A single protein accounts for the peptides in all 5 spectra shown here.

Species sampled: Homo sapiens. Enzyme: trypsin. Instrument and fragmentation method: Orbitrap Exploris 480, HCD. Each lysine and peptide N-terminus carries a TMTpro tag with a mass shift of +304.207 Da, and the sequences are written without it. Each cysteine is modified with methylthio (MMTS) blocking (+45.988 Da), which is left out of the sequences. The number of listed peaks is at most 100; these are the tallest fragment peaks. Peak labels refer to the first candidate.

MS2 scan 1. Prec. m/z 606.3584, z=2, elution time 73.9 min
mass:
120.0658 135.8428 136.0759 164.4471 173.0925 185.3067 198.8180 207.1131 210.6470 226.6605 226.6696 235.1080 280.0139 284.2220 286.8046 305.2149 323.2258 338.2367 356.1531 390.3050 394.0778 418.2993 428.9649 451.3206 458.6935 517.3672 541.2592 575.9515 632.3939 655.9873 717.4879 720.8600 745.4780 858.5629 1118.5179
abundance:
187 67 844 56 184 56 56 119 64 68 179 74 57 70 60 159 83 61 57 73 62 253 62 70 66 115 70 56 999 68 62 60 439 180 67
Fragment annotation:
120.0658 → y1
418.2993 → b1
517.3672 → b2
632.3939 → b3
745.4780 → b4
858.5629 → b5
173.0925 → y2-H2O
390.3050 → a1
717.4879 → a4
207.1131 → internal YA-CO
235.1080 → internal YA
136.0759 → immonium Y
305.2149 → tag ion
Putative peptide: IVDILYAT (0.99)

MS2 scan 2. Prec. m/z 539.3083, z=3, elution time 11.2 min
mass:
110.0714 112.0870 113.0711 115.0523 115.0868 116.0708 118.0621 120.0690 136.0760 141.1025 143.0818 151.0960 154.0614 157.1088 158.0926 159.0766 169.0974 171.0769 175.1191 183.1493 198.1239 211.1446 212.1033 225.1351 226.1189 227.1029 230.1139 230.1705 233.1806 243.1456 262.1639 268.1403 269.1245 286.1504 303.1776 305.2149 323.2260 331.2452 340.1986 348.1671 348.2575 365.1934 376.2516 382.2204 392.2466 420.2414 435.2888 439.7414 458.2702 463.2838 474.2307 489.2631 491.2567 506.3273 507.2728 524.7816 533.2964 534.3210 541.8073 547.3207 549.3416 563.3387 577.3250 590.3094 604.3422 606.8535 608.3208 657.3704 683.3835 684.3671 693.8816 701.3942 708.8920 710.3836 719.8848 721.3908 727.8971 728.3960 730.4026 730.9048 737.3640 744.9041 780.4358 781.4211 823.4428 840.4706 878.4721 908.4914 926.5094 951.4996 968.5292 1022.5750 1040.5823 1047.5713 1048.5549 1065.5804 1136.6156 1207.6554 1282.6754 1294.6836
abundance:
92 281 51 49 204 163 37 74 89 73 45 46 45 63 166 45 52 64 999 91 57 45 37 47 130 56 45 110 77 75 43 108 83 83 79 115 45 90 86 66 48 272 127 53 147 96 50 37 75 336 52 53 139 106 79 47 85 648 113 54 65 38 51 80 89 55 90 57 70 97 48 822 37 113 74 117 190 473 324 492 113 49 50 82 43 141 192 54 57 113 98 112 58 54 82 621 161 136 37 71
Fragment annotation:
175.1191 → y1
303.1776 → y2
491.2567 → y4
604.3422 → y5
701.3942 → y6
541.8073 → y9++
577.3250 → y10++
392.2466 → b1
463.2838 → b2
534.3210 → b3
458.2702 → b6++
563.3387 → b8++
606.8535 → b9++
157.1088 → y1-H2O
158.0926 → y1-NH3
286.1504 → y2-NH3
474.2307 → y4-NH3
683.3835 → y6-H2O
684.3671 → y6-NH3
840.4706 → y7-NH3
420.2414 → y7-H2O++
968.5292 → y8-NH3
1065.5804 → y9-NH3
533.2964 → y9-NH3++
1136.6156 → y10-NH3
1207.6554 → y11-NH3
435.2888 → a2
506.3273 → a3
115.0868 → internal AA-CO
141.1025 → internal AP-CO
143.0818 → internal AA
169.0974 → internal AP
183.1493 → internal PI-CO
198.1239 → internal PQ-CO
211.1446 → internal PI
212.1033 → internal TQ-H2O
226.1189 → internal PQ
230.1139 → internal TQ
382.2204 → internal PQR
112.0870 → immonium R-NH3
305.2149 → tag ion
Putative peptide: SAAPQRPISTQR (0.99)

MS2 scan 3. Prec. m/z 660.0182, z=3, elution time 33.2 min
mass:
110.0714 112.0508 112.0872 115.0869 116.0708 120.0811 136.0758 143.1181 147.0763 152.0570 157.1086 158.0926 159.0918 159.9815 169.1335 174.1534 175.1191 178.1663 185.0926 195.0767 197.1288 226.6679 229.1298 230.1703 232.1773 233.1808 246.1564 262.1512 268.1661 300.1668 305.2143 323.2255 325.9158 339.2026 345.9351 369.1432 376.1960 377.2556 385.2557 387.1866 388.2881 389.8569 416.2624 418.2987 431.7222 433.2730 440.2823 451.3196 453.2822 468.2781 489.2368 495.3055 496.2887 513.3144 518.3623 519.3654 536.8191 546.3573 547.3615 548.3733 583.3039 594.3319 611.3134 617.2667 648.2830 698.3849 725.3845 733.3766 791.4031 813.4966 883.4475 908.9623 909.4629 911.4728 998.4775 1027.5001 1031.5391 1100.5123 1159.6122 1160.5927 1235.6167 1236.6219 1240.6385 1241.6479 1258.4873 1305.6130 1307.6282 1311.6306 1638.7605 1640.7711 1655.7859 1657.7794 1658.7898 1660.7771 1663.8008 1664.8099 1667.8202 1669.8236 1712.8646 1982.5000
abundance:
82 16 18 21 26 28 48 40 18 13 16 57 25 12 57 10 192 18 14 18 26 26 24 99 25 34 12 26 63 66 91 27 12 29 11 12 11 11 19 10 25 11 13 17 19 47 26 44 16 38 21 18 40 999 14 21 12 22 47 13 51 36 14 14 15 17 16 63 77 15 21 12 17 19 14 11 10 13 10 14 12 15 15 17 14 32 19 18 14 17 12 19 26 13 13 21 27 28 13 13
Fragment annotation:
175.1191 → y1
246.1564 → y2
416.2624 → y4
513.3144 → y5
791.4031 → y7
698.3849 → y10++
468.2781 → b1
583.3039 → b2
536.8191 → b4++
594.3319 → b5++
733.3766 → b7++
157.1086 → y1-H2O
158.0926 → y1-NH3
229.1298 → y2-NH3
300.1668 → y3-NH3
496.2887 → y5-NH3
611.3134 → y6-NH3
440.2823 → a1
169.1335 → internal PV-CO
197.1288 → internal PV
268.1661 → internal PVA
339.2026 → internal PVAA
112.0872 → immonium R-NH3
136.0758 → immonium Y
305.2143 → tag ion
Putative peptide: YDGKDYDPVAAR (0.99)

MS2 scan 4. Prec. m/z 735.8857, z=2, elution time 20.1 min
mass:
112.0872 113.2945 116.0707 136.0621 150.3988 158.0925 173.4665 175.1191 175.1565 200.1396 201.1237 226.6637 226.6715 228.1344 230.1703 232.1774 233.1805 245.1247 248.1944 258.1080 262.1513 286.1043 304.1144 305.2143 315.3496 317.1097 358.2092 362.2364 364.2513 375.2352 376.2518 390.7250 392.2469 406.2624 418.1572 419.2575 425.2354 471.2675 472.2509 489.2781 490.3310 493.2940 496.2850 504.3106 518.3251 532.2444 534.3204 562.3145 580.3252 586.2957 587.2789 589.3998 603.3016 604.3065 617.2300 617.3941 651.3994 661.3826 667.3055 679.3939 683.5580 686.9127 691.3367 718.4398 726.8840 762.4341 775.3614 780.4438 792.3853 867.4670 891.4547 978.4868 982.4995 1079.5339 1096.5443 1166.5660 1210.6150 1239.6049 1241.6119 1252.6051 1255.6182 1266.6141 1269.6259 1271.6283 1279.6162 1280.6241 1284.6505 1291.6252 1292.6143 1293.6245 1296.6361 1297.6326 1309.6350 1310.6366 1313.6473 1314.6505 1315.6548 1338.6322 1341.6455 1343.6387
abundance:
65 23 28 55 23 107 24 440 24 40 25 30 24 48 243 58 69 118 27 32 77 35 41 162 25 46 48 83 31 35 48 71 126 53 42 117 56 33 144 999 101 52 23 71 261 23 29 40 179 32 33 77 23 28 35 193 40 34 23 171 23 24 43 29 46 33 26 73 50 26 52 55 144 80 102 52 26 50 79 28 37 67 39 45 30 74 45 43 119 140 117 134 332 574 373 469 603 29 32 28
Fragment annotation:
175.1191 → y1
262.1513 → y2
375.2352 → y3
489.2781 → y4
604.3065 → y5
691.3367 → y6
792.3853 → y7
891.4547 → y8
978.4868 → y9
1079.5339 → y10
392.2469 → b1
493.2940 → b2
580.3252 → b3
679.3939 → b4
780.4438 → b5
867.4670 → b6
982.4995 → b7
1096.5443 → b8
158.0925 → y1-NH3
245.1247 → y2-NH3
358.2092 → y3-NH3
471.2675 → y4-H2O
472.2509 → y4-NH3
586.2957 → y5-H2O
587.2789 → y5-NH3
775.3614 → y7-NH3
562.3145 → b3-H2O
661.3826 → b4-H2O
762.4341 → b5-H2O
364.2513 → a1
651.3994 → a4
726.8840 → p-H2O++
286.1043 → internal TSD-H2O
304.1144 → internal TSD
317.1097 → internal SDN
418.1572 → internal TSDN
112.0872 → immonium R-NH3
305.2143 → tag ion
Putative peptide: STSVTSDNLSR (0.99)

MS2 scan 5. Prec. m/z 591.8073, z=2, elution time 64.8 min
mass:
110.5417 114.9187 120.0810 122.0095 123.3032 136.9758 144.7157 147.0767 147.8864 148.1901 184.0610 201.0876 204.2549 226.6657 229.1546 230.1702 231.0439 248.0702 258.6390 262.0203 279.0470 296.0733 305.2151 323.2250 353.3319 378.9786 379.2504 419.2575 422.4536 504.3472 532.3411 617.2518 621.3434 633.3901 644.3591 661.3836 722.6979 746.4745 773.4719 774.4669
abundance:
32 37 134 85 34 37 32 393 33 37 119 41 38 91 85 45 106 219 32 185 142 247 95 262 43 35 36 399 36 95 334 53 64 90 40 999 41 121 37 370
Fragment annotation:
147.0767 → y1
296.0733 → y2
419.2575 → b1
532.3411 → b2
661.3836 → b3
774.4669 → b4
279.0470 → y2-NH3
644.3591 → b3-NH3
504.3472 → a2
633.3901 → a3
746.4745 → a4
305.2151 → tag ion
Putative peptide: NIELICQ (0.99)

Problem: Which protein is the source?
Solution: Microtubule-associated protein RP/EB family member 1 (MAPRE1, Q15691).

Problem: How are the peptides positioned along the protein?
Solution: STSVTSDNLSR (7-17), YDGKDYDPVAAR (119-130), SAAPQRPISTQR (157-168), NIELICQ (223-229), IVDILYAT (242-249).

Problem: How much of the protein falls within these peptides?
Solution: The protein has 268 residues and they cover 50 of them (19%).